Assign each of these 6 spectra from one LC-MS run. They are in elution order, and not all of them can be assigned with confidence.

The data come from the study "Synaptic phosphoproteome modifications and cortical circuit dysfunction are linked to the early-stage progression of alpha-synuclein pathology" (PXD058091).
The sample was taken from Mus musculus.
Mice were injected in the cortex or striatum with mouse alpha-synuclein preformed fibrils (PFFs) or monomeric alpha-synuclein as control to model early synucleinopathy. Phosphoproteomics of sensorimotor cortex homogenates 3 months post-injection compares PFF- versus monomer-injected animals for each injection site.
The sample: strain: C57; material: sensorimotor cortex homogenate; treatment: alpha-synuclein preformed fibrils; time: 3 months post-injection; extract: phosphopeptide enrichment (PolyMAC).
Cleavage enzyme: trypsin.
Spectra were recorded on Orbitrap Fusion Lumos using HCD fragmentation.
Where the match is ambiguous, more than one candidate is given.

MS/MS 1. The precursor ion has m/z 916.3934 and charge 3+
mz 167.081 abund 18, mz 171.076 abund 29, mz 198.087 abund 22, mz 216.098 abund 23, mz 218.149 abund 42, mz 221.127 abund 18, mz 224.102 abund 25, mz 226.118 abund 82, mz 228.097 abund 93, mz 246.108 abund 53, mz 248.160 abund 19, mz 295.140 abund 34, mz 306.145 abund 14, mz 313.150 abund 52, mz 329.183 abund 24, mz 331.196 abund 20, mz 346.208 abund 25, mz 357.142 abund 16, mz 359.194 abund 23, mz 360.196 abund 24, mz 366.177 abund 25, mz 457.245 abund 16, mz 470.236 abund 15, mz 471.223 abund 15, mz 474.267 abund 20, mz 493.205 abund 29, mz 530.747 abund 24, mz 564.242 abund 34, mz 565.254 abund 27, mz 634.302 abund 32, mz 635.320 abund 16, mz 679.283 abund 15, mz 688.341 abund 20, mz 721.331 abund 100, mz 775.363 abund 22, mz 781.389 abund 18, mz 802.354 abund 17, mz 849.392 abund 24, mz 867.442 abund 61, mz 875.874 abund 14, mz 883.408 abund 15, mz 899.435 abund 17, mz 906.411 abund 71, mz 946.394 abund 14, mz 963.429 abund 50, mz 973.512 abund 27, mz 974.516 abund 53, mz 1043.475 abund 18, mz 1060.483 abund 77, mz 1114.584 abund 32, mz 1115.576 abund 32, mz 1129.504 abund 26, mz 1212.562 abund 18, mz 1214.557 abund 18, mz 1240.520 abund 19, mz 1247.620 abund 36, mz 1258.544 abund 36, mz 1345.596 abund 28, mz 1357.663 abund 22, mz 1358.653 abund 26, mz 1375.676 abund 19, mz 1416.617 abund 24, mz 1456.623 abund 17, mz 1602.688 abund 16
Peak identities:
y2 +AK 218.149
y3 +Q 346.208
y4 +Q 474.267
y5 +C[+57.0215] 634.302
y6 +S 721.331
y7 +Q 849.392
y8 +G 906.411
y9 +G 963.429
y10 +P 1060.483
y10²⁺ 530.747
b2 +QS 216.098
b3 +P 313.150
y3-NH3 329.183
y4-NH3 457.245
y11-H3PO4 1129.504
y11-H3PO4²⁺ 565.254
y12-H3PO4 1258.544
y14-H3PO4 1416.617
y16-H3PO4 1602.688
b2-H2O 198.087
b3-H2O 295.140
b8-H2O 781.389
b9-NH3 883.408
PQ internal 226.118
SAS-H2O internal 228.097
SAS internal 246.108
TFG internal 306.145
SASL internal 359.194
PQSAS internal 471.223
Assignment: QSPQSASLTFGEGTES[+79.9663]PGGQSC[+57.0215]QQAK, very strong, 98%
Modifications: phosphorylation on S16 and carbamidomethylation on C22 | Theoretical neutral mass: 2746.1542 Da | Protein's organism: Mus musculus

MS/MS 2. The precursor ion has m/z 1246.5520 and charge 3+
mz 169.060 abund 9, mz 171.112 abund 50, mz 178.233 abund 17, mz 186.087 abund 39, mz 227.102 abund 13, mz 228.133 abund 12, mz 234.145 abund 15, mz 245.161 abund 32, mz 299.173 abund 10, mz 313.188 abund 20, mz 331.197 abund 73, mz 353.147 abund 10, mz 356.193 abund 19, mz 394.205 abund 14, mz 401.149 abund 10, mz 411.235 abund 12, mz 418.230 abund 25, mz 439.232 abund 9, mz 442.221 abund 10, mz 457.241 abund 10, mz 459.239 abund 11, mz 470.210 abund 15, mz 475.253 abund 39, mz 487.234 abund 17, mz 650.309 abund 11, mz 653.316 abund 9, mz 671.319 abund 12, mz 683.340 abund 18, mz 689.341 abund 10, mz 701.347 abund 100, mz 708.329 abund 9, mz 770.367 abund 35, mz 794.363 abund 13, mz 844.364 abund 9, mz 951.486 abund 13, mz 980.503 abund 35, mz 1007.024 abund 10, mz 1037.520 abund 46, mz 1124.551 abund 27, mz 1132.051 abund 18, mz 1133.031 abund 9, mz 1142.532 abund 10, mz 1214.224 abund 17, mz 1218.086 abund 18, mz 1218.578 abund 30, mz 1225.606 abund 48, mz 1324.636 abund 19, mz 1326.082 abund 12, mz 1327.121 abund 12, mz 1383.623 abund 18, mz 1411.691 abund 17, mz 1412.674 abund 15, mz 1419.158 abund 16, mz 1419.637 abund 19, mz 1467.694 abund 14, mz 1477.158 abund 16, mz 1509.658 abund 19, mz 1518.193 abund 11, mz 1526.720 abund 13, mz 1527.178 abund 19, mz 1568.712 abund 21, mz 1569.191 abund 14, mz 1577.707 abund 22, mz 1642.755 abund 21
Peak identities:
y2 +SK 234.145
y3 +P 331.197
y4 +S 418.230
y5 +G 475.253
y7 +PE 701.347
b2 +GL 171.112
b3 +G 228.133
b4 +Q 356.193
b5 +M 487.234
y3-H2O 313.188
y5-H2O 457.241
y7-H2O 683.340
y8-H3PO4 770.367
y10-H3PO4 980.503
y11-H3PO4 1037.520
y12-H3PO4 1124.551
y13-H3PO4 1225.606
y22-H3PO4²⁺ 1132.051
y24-H3PO4²⁺ 1218.086
y27-H3PO4²⁺ 1383.623
y28-H3PO4²⁺ 1419.158
y32-H3PO4²⁺ 1642.755
b5-NH3 470.210
b7-H2O 671.319
a5 459.239
GQ internal 186.087
PE internal 227.102
LGQ internal 299.173
y24-H3PO4²⁺ 13C 1218.578
Assignment: GLGQMTTNADTDGDSYKDKTESVTSGPLS[+79.9663]PEGSPSK, very strong, 99%
Modifications: phosphorylation on S29 | Theoretical neutral mass: 3736.6299 Da | Protein's organism: Mus musculus

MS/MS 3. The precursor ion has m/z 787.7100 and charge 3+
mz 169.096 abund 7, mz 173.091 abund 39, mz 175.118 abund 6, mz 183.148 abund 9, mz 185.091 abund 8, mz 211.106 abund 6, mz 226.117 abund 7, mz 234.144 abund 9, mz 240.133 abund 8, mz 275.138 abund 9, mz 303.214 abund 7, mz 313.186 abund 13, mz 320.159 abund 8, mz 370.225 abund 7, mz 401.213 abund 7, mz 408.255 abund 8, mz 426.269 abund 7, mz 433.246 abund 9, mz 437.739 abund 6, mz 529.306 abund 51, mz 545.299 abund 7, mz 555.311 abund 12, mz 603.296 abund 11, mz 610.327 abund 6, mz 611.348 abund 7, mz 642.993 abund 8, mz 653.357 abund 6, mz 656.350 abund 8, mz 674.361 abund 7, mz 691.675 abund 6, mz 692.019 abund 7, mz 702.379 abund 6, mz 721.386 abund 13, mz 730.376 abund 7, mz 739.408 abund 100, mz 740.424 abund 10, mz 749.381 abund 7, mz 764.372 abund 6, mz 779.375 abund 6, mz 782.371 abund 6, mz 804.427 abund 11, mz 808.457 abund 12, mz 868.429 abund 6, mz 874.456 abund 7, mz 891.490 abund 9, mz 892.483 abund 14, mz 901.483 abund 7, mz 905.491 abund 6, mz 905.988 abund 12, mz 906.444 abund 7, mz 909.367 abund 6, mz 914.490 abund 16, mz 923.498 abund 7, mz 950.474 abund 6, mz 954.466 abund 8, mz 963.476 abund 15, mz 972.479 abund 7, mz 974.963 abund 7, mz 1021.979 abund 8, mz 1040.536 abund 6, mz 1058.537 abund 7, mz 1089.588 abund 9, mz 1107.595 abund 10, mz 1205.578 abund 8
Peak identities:
y2 +RK 303.214
y4 +PE 529.306
y6²⁺ +PL 370.225
y7 +S[+79.9663] 906.444
y10 +PTT 1205.578
y10²⁺ 603.296
b2 +TA 173.091
b3 +F 320.159
b8 874.456
b8²⁺ 437.739
y5-NH3²⁺ 313.186
y7-H3PO4 808.457
y10-H3PO4 1107.595
y17-H3PO4²⁺ 972.479
b10-H3PO4 1058.537
PSKL internal 426.269
PSKLE internal 555.311
Assignment: TAFPSKLETT[+79.9663]PTTS[+79.9663]PLPERK, moderate, 70% or TAFPSKLET[+79.9663]TPTTS[+79.9663]PLPERK, very weak, 15%
Positional isomers that this scan does not fully resolve.
Protein's organism: Mus musculus

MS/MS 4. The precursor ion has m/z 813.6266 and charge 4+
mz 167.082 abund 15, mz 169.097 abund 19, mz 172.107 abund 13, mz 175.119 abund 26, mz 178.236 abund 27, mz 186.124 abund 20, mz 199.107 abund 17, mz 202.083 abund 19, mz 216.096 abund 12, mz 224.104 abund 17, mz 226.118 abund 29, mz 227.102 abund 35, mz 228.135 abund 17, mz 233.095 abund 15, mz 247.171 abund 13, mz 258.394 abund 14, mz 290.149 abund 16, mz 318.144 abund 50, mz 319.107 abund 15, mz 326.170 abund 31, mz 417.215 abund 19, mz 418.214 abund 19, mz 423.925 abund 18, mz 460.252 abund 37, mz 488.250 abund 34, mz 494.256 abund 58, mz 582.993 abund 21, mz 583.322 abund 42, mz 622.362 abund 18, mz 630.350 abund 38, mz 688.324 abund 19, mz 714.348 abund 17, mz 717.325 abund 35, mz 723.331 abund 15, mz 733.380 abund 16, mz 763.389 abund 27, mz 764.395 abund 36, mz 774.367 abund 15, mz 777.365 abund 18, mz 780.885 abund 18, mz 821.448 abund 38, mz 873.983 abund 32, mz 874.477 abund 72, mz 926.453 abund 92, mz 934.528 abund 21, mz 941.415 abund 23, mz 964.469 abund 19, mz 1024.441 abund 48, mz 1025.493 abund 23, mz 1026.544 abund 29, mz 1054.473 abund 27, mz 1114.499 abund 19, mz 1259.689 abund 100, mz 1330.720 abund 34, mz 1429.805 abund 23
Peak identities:
y3²⁺ +YSK 199.107
y4 +P 494.256
y5 +K 622.362
y7 +AQ 821.448
y8 +L 934.528
y11 +PEV 1259.689
y11²⁺ 630.350
y12 +A 1330.720
y13 +V 1429.805
y16²⁺ +PGY 873.983
y16³⁺ 582.993
y17²⁺ +T[+79.9663] 964.469
b7 717.325
y6-NH3 733.380
a2 233.095
VMS internal 318.144
PEV internal 326.170
PGYV internal 417.215
PGYVA internal 488.250
Assignment: MEGKGDVMSTAC[+57.0215]GT[+79.9663]PGYVAPEVLAQKPYSK, weak, 45% or MEGKGDVMS[+79.9663]TAC[+57.0215]GTPGYVAPEVLAQKPYSK, very weak, 25% or MEGKGDVMST[+79.9663]AC[+57.0215]GTPGYVAPEVLAQKPYSK, very weak, 15%
Positional isomers that this scan does not fully resolve.
Protein's organism: Mus musculus

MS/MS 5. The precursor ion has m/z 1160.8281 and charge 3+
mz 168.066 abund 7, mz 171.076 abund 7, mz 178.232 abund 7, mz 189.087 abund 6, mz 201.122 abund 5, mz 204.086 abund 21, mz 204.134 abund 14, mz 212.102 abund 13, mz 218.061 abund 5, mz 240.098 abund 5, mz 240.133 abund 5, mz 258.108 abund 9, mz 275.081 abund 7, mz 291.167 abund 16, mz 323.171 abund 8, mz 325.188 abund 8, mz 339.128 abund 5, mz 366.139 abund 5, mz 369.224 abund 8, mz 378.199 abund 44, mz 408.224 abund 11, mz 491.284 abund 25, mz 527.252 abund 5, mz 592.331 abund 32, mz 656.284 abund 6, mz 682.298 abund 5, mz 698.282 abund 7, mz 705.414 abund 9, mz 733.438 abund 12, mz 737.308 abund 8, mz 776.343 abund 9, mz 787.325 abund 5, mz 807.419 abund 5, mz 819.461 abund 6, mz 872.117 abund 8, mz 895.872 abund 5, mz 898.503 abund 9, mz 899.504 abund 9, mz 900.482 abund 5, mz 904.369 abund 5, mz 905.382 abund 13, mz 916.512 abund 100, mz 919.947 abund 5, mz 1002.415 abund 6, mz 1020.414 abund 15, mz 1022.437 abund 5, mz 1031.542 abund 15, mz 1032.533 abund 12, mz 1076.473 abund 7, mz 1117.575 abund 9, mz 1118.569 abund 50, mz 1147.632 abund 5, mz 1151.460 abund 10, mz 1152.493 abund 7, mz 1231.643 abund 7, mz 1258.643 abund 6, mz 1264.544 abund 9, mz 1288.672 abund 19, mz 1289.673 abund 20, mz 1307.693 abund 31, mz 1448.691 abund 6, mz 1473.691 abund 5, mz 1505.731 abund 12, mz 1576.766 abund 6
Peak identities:
y2 +GK 204.134
y3 +S 291.167
y4 +S 378.199
y5 +L 491.284
y6 +T 592.331
y7 +L 705.414
y8 +N 819.461
y9 +P 916.512
y10 +D 1031.542
y11 +S 1118.569
y12 +L 1231.643
y13 +G 1288.672
y15 +GC[+57.0215] 1505.731
y16 +A 1576.766
b2 +ST 189.087
b7 776.343
b8 +E 905.382
b9 +D 1020.414
b10 +M 1151.460
b11 +L 1264.544
y9-H2O 898.503
b2-H2O 171.076
b3-H2O 258.108
LS internal 201.122
PN internal 212.102
GC[+57.0215] internal 218.061
GC[+57.0215]G internal 275.081
PNL internal 325.188
y9-H2O 13C 899.504
y13 13C 1289.673
Assignment: STSENKEEDMLS[+79.9663]GTEADAGC[+57.0215]GLSDPNLTLSSGK, moderate, 65% or STSENKEEDMLSGT[+79.9663]EADAGC[+57.0215]GLSDPNLTLSSGK, very weak, 35%
Positional isomers that this scan does not fully resolve.
Protein's organism: Mus musculus

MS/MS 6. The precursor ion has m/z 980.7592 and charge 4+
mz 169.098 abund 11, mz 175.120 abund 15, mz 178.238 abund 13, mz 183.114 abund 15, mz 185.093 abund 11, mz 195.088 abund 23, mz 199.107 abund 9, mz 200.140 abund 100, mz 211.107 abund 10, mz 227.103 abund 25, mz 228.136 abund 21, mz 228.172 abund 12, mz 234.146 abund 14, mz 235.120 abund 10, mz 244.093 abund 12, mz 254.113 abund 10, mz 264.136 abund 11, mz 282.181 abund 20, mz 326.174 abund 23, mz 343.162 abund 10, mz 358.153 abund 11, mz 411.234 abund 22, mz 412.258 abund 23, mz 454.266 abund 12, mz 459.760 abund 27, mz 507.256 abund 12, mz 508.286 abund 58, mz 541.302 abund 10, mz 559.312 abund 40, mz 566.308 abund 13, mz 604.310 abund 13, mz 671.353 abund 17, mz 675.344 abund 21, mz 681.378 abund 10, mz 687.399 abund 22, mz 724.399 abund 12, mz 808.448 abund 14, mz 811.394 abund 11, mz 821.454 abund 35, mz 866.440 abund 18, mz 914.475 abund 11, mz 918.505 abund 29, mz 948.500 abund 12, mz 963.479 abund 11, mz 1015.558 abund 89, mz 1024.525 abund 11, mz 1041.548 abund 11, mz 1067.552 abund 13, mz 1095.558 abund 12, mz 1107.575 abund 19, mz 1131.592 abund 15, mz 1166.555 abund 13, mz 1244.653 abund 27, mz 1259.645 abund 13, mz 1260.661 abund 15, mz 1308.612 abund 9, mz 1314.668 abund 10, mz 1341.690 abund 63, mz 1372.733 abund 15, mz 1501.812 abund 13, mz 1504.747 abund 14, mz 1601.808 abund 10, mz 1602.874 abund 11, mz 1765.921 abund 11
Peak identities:
y4 412.258
y7 +PSQ 724.399
y8 +P 821.454
y8²⁺ 411.234
y9 +P 918.505
y9²⁺ 459.760
y10 +P 1015.558
y10²⁺ 508.286
b6 541.302
y2-H2O 200.140
y36-NH3²⁺ 1765.921
LPA internal 282.181
APSS internal 343.162
PPPSQ internal 507.256
PPPPSQ internal 604.310
Assignment: TASLPAIPNPFPELTGAAPGS[+79.9663]PPSVAPSSLPPPPSQPPAK, very weak, 30% or TASLPAIPNPFPELT[+79.9663]GAAPGSPPSVAPSSLPPPPSQPPAK, very weak, 10% or TASLPAIPNPFPELTGAAPGSPPS[+79.9663]VAPSSLPPPPSQPPAK, very weak, 5%
Positional isomers that this scan does not fully resolve.